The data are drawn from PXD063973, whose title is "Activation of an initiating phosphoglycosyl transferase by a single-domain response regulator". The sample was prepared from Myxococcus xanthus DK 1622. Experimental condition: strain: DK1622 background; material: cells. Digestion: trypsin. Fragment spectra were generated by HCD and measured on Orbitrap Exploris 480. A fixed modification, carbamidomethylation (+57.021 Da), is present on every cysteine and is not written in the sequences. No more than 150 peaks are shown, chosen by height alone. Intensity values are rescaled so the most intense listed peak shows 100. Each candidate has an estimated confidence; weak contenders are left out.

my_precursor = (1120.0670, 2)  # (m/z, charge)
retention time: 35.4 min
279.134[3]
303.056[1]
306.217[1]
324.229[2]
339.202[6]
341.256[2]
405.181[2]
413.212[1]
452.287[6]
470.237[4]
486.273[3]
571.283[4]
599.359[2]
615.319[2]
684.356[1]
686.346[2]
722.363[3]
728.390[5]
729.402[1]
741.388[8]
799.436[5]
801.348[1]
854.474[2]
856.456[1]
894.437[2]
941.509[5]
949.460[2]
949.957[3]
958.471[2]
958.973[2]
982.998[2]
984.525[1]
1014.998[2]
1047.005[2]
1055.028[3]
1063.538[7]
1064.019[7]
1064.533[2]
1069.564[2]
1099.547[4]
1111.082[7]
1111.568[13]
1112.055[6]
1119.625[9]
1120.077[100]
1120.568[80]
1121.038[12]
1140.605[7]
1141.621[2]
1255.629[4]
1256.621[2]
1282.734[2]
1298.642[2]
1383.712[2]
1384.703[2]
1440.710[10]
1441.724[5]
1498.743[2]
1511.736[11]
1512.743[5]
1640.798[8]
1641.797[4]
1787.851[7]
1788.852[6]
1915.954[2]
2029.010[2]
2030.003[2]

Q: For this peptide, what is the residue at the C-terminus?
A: It is lysine (K).

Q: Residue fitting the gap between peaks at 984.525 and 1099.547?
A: The step is 115.022; aspartate (D) has residue mass 115.027 and matches it.

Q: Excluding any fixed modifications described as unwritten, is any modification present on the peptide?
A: No.

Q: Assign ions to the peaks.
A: y3 +HEK at 413.212; y4 +G at 470.237; y5 +T at 571.283; y6 +L at 684.356; y7 +G at 741.388; y8 +L at 854.474; y9 +S at 941.509; y10 +Q at 1069.564; y11 +A at 1140.605; y12 +D at 1255.629; y13 +Q at 1383.712; y14 +G at 1440.710; y15 +A at 1511.736; y16 +E at 1640.798; y17 +F at 1787.851; y17++ at 894.437; y18 +Q at 1915.954; y18++ at 958.471; y19 +L at 2029.010; y19++ at 1014.998; y20++ +P at 1063.538; b3 +LPL at 324.229; b4 +Q at 452.287; b5 +F at 599.359; b6 +E at 728.390; b7 +A at 799.436; b8 +G at 856.456; b9 +Q at 984.525; b10 +D at 1099.547; b12 +AQ at 1298.642; b14 +SL at 1498.743; b20++ at 1047.005; y18-H2O++ at 949.460; y18-NH3++ at 949.957; y20-NH3++ at 1055.028; b3-H2O at 306.217; parent-H2O++ at 1111.082; parent-NH3++ at 1111.568; parent++ at 1120.077; int. PLQ at 339.202; int. QFE at 405.181; int. PLQF at 486.273; int. PLQFE at 615.319; y18++ isotope at 958.973; y13 isotope at 1384.703; y14 isotope at 1441.724; y15 isotope at 1512.743; y16 isotope at 1641.797; y17 isotope at 1788.852; y19 isotope at 2030.003

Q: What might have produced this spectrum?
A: LPLQFEAGQDAQSLGLTGHEK
How sure: 99%

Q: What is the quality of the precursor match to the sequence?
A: Error in ppm: -3.8 (calculated m/z 1120.0713).

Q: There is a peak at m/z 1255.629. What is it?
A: m/z 1255.629 is assigned as y12, that is, the last 12 residues (DAQSLGLTGHEK), charge 1+.

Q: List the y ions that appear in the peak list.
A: y3, y4, y5, y6, y7, y8, y9, y10, y11, y12, y13, y14, y15, y16, y17, y18, y19 and y20.

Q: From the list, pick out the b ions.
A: b3, b4, b5, b6, b7, b8, b9, b10, b12, b14 and b20.